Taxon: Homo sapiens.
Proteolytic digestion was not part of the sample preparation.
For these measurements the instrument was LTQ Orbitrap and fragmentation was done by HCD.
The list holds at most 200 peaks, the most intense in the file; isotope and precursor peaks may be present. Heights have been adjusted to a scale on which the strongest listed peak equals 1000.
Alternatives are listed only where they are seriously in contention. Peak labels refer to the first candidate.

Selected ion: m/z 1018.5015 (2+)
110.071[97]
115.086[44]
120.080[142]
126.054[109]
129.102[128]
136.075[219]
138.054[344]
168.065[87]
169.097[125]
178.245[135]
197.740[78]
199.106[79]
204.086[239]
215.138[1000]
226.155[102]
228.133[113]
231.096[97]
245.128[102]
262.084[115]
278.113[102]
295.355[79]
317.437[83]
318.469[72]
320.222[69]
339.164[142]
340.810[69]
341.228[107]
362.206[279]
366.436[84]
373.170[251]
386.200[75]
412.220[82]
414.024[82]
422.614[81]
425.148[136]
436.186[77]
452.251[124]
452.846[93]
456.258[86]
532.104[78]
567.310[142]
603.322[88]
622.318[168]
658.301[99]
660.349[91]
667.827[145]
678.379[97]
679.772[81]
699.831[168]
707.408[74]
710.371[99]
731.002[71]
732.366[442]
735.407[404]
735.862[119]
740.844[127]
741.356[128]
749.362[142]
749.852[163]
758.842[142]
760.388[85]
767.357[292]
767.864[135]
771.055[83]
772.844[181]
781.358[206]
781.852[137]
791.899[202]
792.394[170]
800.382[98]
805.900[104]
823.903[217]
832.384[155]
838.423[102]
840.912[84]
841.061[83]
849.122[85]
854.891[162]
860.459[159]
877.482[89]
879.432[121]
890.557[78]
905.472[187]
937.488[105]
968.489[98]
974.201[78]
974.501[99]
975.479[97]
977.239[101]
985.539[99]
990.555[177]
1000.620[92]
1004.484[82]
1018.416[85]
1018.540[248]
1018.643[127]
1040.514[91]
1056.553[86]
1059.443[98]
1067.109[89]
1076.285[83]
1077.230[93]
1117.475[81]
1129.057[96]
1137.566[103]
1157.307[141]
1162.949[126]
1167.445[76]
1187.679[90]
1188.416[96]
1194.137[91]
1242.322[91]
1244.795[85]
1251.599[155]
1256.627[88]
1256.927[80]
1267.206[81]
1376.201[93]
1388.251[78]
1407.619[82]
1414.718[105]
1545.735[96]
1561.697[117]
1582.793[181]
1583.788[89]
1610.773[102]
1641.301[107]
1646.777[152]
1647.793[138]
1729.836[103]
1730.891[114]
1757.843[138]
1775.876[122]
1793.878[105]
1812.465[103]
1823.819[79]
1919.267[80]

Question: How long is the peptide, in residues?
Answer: It has 16 residues.

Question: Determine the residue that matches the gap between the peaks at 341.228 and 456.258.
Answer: The residue mass of aspartate (D) is 115.027, which matches the gap of 115.030.

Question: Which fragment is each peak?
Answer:
m/z 215.138: y_2 +PV
m/z 362.206: y_3 +F
m/z 341.228: b_3 +LAR
m/z 456.258: b_4 +D
m/z 603.322: b_5 +F
m/z 732.366: b_6 +E
m/z 860.459: b_7 +K
m/z 974.501: b_8 +N
m/z 1137.566: b_9 +Y
m/z 1251.599: b_10 +N
m/z 699.831: b_11^2+ +M[Oxidation]
m/z 1561.697: b_12 +Y
m/z 781.358: b_12^2+
m/z 772.844: b_12-NH3^2+
m/z 425.148: int YNM[Oxidation]
m/z 120.080: Imm-F
m/z 136.075: Imm-Y

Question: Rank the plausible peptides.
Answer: LARDFEKNYNM[Oxidation]YIFPV
Confidence: near certain, 99%
Lower-ranked matches: none found